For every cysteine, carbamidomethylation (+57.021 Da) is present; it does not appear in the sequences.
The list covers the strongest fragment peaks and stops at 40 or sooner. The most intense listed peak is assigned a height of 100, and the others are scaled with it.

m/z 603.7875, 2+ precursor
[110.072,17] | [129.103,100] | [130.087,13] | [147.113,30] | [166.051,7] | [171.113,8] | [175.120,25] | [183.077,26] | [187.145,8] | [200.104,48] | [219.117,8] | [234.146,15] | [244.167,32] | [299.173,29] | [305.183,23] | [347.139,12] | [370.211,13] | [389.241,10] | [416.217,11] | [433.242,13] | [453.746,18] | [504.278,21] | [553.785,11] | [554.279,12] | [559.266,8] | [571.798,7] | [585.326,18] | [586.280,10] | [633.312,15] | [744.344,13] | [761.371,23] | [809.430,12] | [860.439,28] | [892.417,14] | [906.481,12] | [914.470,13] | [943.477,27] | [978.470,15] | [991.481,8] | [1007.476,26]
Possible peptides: {"AQM(ox)VQEDLEK": 0.99}
Modifications: oxidation on M3; Monoisotopic mass: 1205.5598 Da; Matched intensity: 50%; Cleavages seen: 6 of 9; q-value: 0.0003; Source protein: Moesin (MSN, P26038); Taxon: Homo sapiens; Residues whose order the peaks leave open: A1-Q2, E6-D7, L8-E9
Peak annotations:
- y1, 147.113
- y3, 389.241
- y5, 633.312
- y6, 761.371
- y7, 860.439
- y8, 1007.476
- b2, 200.104
- b3, 347.139
- y1-H2O, 129.103
- y1-NH3, 130.087
- y6-NH3, 744.344
- y8-CH4SO, 943.477
- y9-H2O(2+), 559.266
- b2-NH3, 183.077

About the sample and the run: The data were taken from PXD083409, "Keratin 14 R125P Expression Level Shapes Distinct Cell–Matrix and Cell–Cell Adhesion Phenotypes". Species of origin: Homo sapiens. The digesting enzyme was trypsin. The measurements were made on Q Exactive HF.